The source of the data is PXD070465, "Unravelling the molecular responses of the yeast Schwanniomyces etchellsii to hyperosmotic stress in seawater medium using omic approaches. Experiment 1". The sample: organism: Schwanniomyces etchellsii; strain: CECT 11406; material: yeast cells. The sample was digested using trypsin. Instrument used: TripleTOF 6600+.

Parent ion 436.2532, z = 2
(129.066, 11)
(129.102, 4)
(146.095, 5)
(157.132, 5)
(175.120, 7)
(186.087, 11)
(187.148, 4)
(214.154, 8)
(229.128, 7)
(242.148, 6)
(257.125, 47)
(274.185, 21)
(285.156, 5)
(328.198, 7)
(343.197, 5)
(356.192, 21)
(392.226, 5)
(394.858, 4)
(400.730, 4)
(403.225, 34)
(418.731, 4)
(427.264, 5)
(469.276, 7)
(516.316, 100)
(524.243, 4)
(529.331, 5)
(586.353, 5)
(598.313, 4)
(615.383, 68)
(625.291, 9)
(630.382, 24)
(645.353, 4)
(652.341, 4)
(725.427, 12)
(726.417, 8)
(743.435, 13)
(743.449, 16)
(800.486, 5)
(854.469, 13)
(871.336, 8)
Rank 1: AGQVLEVR
Match confidence: 99%
Alternatives: none
Elemental formula: C37H66N12O12
Calculated mass: 870.4923 Da
Precursor mass error: -0.5 ppm
Cleavages seen: 7 of 7
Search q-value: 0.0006
Neutral mass: 870.492 Da
Fragment matches:
y(4) 516.316
y(5) 615.383
b(3) 257.125
y(3) 403.225
b(4) 356.192
y(2) 274.185
y(6) 743.435
y(6)-18 725.427
GQ internal 186.087
b(2) 129.066
y(6)-17 726.417
y(1) 175.120
a(3) 229.128
b(5) 469.276
a(4) 328.198
GQV internal 285.156
y(7)-17^2+ 392.226
y(7)^2+ 400.730
b(6) 598.313